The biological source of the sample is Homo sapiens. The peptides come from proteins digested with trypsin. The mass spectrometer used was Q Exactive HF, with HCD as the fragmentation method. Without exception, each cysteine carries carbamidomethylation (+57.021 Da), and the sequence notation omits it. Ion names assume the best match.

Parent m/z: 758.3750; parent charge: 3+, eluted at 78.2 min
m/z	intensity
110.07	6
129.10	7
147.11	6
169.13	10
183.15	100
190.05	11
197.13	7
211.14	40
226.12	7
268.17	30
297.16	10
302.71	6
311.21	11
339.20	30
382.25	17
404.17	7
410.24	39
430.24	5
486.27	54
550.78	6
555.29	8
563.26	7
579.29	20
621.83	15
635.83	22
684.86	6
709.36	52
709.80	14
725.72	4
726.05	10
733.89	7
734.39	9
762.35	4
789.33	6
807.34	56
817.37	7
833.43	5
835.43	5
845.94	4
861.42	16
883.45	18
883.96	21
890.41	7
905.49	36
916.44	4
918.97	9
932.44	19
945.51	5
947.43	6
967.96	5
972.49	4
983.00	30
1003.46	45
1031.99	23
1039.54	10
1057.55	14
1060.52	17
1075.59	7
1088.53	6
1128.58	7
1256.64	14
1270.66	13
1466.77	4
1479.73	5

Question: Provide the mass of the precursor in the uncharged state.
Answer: 2272.103 Da [(m/z − 1.00728) × 3].

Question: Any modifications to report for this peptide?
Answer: Yes, it is modified: phosphorylation on S18.

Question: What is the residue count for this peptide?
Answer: 23 residues in total.

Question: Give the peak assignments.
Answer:
mz,ion
110.07,imm(H)
129.10,y1-H2O
147.11,y1
169.13,int(PV-CO)
183.15,a2
197.13,int(PV)
211.14,b2
226.12,int(PQ)
268.17,b3
297.16,int(APQ)
311.21,a4
339.20,b4
382.25,a5
404.17,y8++
410.24,b5
486.27,y5
550.78,b11++
555.29,y6-H3PO4
563.26,int(PQAEH)
579.29,b12++
635.83,b13++
709.36,y8-H3PO4
725.72,precursor-H3PO4+++
726.05,precursor-H3PO4+++ isotope
733.89,b15++
734.39,b15++ isotope
789.33,y8-H2O
807.34,y8
835.43,b9
883.45,y18-H3PO4++
883.96,y18-H3PO4++ isotope
905.49,y10-H3PO4
918.97,y19-H3PO4++
932.44,y18++
967.96,y19++
972.49,b10
983.00,y21-H3PO4++
1003.46,y10
1031.99,y21++
1039.54,y22-H3PO4++
1075.59,y12-H3PO4
1088.53,y22++
1270.66,b13
1466.77,b15

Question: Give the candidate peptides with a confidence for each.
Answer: PLGAAPQAEHQGLPVPGS(ph)PGGQK, 0.99